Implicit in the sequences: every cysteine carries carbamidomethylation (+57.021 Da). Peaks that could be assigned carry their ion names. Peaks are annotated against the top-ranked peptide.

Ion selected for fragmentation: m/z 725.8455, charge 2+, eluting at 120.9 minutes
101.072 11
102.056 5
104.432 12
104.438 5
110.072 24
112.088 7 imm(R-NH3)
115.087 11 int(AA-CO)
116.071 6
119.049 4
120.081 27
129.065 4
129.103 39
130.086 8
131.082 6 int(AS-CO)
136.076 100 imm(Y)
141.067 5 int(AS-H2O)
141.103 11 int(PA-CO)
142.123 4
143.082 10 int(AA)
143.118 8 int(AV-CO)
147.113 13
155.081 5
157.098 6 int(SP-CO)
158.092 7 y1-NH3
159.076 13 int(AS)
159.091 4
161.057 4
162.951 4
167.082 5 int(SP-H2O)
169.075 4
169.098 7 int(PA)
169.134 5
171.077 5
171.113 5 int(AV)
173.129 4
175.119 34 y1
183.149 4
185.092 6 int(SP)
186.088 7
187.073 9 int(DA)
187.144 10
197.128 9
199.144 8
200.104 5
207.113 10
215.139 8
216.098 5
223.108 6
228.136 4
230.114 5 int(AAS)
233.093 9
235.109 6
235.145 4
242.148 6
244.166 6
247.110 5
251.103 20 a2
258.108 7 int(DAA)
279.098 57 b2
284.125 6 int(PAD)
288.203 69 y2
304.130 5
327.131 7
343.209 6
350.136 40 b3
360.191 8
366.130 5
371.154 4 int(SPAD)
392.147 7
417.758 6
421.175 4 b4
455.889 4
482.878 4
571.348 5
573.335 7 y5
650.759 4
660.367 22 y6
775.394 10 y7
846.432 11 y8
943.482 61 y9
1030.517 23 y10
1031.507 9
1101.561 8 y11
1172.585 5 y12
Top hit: YDAASPADSAVDLR
Match confidence: 99%
Molecular formula: C61H95N17O24 | Error: +2.0 ppm | Explained intensity: 62% | Cleavages seen: 10 of 13 | Organism: Bordetella bronchiseptica | Order not shown by the fragments: Y1-D2, A10-D12

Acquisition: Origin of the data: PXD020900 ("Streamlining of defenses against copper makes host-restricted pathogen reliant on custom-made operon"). This sample is of Bordetella bronchiseptica origin. The sample: material: cells; medium: Stainer-Scholte medium. The protease used was trypsin. The instrument used was Q Exactive.